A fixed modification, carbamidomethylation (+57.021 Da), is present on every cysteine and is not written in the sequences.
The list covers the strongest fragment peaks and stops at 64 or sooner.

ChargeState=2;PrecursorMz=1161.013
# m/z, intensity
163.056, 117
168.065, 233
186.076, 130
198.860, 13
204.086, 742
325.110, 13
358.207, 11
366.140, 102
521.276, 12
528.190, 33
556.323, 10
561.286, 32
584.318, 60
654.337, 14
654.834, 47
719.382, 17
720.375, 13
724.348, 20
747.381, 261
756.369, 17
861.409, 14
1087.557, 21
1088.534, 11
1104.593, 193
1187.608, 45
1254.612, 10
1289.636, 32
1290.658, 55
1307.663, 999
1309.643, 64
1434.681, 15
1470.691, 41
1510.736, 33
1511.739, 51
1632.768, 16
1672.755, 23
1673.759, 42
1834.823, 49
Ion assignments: 358.207 -> y(3), 521.276 -> y(4), 584.318 -> b(5), 747.381 -> b(6), 556.323 -> a(5), 168.065 -> oxonium HexNAc-2H2O, 186.076 -> oxonium HexNAc-H2O, 204.086 -> oxonium HexNAc, 366.140 -> oxonium HexHexNAc, 528.190 -> oxonium Hex2HexNAc, 654.337 -> Y1(2+), 1104.593 -> Y0, 1307.663 -> Y1, 1510.736 -> Y2, 1834.823 -> Y4, 1511.739 -> Y2 13C
What it could be:
#1 SIVFHYPN[+1216.4229]K | 90%
Molecular formula: C99H153N15O48
Bond coverage: 2 of 8
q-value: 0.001
Protein's organism: Sordaria macrospora
Stretches of unproven order: S1-H5, P7-K9

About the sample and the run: The specimen is from Sordaria macrospora. The sample: strain: R19027 (wild type); genotype: wild type; genome: PRJNA391581; material: mycelium; time: 7 days; medium: BMM liquid medium; method: trypsin digestion, pH 8. Protein cleavage by trypsin.